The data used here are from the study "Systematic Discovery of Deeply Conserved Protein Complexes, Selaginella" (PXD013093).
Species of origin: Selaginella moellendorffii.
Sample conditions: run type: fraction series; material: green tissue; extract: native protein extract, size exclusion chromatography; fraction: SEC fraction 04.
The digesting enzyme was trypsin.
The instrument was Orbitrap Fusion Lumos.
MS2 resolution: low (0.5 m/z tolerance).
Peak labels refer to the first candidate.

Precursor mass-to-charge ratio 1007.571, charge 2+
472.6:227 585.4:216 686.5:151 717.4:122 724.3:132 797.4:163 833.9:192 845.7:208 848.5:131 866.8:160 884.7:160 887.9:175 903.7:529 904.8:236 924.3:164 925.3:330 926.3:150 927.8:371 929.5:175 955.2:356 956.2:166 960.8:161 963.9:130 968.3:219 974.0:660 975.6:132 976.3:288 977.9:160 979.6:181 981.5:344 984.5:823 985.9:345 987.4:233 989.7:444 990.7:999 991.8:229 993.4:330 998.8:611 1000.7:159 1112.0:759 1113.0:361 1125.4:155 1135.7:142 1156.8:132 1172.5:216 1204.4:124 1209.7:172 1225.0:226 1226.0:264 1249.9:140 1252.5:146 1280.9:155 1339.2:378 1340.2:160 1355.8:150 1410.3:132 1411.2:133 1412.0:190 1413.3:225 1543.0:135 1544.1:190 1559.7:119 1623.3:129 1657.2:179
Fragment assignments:
472.6: y4
884.7: y8
1112.0: y10 +LN
1225.0: y11 +I
1339.2: y12 +N
903.7: b9
1543.0: b15
866.8: y8-H2O
1412.0: b14-H2O
904.8: b9 13C
1113.0: y10 13C
1340.2: y12 13C
Candidates:
- FSGAELANILNEAVILAIR [fairly confident, 90%]
Modifications: none | Chemical formula: C91H152N24O27 | Monoisotopic mass: 2013.1259 Da | Explained intensity: 22% | Observed mass: 2013.127 Da